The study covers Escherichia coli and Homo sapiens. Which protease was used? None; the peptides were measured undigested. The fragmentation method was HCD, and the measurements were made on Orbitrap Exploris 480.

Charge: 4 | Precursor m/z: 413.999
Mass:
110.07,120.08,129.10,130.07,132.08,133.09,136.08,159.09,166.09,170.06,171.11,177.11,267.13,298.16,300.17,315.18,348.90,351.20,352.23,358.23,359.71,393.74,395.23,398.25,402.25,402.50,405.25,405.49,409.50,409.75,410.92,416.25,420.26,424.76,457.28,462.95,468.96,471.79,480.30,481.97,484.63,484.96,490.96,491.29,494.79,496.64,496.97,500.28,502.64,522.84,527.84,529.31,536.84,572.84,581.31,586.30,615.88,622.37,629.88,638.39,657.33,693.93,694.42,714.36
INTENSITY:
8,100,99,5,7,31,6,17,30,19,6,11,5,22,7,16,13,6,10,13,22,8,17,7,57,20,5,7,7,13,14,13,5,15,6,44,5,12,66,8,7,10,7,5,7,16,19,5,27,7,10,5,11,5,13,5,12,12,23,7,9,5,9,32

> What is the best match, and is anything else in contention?
KRRYNIKLWKTF (high)

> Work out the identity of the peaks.
120.08 imm F | 136.08 imm Y | 159.09 imm W | 166.09 y1 | 267.13 y2 | 300.17 LW internal | 315.18 WK internal | 351.20 b5-NH3^2 | 358.23 b8^3 | 359.71 b5^2 | 395.23 y3 | 409.50 prec-H2O^4 | 409.75 prec-NH3^4 | 416.25 b6^2 | 420.26 b9^3 | 462.95 b10^3 | 471.79 b7-NH3^2 | 480.30 b7^2 | 496.64 b11^3 | 496.97 b11^3 iso1 | 527.84 b8-H2O^2 | 529.31 LWKT internal | 536.84 b8^2 | 581.31 y4 | 629.88 b9^2 | 693.93 b10^2

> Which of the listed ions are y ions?
y1, y2, y3 and y4.

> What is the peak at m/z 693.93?
m/z 693.93 is due to b10^2, that is, the first 10 residues (KRRYNIKLWK), charge 2+.

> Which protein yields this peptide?
Serine/threonine-protein phosphatase PP1-alpha catalytic subunit (PPP1CA, P62136, Homo sapiens), residues 141 to 152; it is shared, with other genes numbering 1.

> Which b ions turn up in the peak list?
b5, b6, b7, b8, b9, b10 and b11.